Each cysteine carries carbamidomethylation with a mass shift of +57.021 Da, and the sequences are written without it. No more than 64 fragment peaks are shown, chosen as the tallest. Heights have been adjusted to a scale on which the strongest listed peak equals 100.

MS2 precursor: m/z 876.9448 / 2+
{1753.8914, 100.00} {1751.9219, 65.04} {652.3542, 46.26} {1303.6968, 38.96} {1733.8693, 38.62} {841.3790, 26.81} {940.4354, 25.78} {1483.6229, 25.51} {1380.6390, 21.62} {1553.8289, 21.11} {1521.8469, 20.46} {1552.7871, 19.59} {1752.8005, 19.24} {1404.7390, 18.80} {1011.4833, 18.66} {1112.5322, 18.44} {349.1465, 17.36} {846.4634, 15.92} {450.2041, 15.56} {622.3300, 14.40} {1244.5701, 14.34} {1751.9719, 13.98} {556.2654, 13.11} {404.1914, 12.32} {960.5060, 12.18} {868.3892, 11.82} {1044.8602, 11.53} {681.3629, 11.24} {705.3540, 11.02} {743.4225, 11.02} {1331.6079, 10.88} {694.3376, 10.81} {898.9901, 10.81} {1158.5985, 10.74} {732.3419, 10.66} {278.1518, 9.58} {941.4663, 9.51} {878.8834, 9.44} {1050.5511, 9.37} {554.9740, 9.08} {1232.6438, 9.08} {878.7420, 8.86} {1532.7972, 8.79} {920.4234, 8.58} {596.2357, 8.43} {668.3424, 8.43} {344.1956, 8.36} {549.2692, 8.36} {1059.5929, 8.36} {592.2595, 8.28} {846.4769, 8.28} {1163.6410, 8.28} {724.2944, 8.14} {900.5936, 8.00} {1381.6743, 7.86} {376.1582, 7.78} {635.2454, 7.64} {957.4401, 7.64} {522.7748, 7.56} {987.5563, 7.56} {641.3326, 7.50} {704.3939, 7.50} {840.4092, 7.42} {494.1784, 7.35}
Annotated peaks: b3 (349.1465), b4 (450.2041), y11++ (652.3542), y7 (846.4634), y8 (960.5060), y9 (1059.5929), y11 (1303.6968), y12 (1404.7390)
Plausible peptides:
- NSFTPFVNLTQSELR 0.90
Molecular formula: C78H121N21O25; Theoretical neutral mass: 1751.8842 Da; Precursor error: -5.2 ppm; Matched intensity: 17%; Bond coverage: 5 of 14; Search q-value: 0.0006; Protein's organism: Chryseobacterium nematophagum; Precursor neutral mass: 1751.875 Da

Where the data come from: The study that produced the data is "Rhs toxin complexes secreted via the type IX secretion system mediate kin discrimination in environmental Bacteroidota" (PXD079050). Sample origin: Chryseobacterium nematophagum. Sample conditions: material: culture supernatant (secreted proteins); time: overnight culture; extract: TCA precipitation. Peptides were produced with trypsin as the protease. Instrument = timsTOF HT.